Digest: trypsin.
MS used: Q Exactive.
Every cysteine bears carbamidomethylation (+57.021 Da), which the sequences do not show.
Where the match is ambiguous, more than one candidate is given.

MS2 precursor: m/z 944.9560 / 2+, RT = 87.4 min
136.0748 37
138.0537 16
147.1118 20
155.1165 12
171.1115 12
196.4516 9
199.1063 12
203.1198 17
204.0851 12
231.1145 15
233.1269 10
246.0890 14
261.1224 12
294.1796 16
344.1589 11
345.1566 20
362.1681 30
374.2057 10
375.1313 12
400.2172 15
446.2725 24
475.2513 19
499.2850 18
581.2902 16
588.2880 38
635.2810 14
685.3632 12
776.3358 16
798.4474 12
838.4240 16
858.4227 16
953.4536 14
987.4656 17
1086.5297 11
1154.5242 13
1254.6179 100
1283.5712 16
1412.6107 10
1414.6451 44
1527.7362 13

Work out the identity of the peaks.
136.0748 [Y immonium], 171.1115 [a(2)+], 199.1063 [b(2)+], 233.1269 [int PY-CO], 261.1224 [int PY], 344.1589 [b(3)-H2O+], 362.1681 [b(3)+], 374.2057 [int PYL], 475.2513 [b(4)+], 588.2880 [y(5)+], 635.2810 [b(5)+], 858.4227 [y(8)+], 987.4656 [y(9)+], 1086.5297 [y(10)+], 1254.6179 [y(12)+], 1414.6451 [y(13)+], 1527.7362 [y(14)+]

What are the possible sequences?
TPYLCPAVENGVPVCGR (confident, 99%)

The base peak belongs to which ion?
It is y(12)+ at m/z 1254.6179: the last 12 residues (PAVENGVPVCGR), charge 1+.

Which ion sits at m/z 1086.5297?
The peak at m/z 1086.5297 belongs to y(10)+, i.e. the last 10 residues (VENGVPVCGR), charge 1+.

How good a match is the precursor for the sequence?
The error is +0.2 ppm relative to the theoretical m/z of 944.9558.